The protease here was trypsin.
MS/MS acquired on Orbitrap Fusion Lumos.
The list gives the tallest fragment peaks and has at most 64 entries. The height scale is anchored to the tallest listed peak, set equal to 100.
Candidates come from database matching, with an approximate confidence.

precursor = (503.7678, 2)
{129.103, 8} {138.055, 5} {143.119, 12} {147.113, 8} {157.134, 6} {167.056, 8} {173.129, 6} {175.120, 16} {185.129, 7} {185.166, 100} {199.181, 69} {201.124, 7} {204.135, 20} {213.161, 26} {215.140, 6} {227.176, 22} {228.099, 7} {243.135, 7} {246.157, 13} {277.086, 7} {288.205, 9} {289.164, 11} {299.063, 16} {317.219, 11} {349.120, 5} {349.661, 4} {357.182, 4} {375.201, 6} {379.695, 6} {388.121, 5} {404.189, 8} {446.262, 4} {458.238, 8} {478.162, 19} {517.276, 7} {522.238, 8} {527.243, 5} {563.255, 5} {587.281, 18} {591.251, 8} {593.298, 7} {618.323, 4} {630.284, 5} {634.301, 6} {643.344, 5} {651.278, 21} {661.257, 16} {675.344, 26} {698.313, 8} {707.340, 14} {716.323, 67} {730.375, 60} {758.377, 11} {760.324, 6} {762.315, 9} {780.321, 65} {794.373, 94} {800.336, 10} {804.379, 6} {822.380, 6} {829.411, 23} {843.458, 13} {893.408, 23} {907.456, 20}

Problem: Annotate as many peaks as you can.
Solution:
y1-H2O	129.103
y1	147.113
a2	185.166
y2	204.135
b2	213.161
y3	317.219
int SNM(ox)	349.120
y4	446.262
int SNM(ox)E	478.162
y5	593.298
y6-CH4SO	643.344
y6	707.340
y7-CH4SO	730.375
y7	794.373
y8-CH4SO	843.458
y8	907.456

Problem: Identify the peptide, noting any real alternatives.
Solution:
1. VLSNM(ox)EIGK (secure)

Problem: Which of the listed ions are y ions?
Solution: y1, y2, y3, y4, y5, y6, y7 and y8.

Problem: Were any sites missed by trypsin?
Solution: Zero.